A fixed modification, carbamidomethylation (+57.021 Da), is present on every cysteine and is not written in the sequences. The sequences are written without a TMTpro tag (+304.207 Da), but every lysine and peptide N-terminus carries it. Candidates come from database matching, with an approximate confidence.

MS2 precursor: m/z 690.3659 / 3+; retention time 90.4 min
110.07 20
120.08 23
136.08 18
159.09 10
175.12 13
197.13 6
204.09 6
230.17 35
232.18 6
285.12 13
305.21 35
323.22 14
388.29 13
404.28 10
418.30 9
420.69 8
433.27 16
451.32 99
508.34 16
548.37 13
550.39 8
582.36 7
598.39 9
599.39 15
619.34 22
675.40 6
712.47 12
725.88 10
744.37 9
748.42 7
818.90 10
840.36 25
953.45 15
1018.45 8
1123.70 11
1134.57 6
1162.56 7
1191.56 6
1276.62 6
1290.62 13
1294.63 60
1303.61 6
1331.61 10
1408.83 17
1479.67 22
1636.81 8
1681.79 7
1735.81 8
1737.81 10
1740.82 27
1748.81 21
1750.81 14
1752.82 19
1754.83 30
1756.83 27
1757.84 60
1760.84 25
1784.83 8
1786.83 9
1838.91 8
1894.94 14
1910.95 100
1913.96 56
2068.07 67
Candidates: none found
Observed mass: 2068.076 Da

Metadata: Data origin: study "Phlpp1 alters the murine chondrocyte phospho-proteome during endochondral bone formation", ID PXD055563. This sample is of Mus musculus origin. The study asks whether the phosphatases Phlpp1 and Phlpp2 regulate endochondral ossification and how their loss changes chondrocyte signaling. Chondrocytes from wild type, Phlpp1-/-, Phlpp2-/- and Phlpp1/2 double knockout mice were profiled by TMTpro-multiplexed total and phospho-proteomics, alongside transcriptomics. The sample: material: chondrocytes; extract: total protein (unenriched); fraction: 04. Digestion protease: trypsin. Spectra were acquired on Orbitrap Fusion Lumos.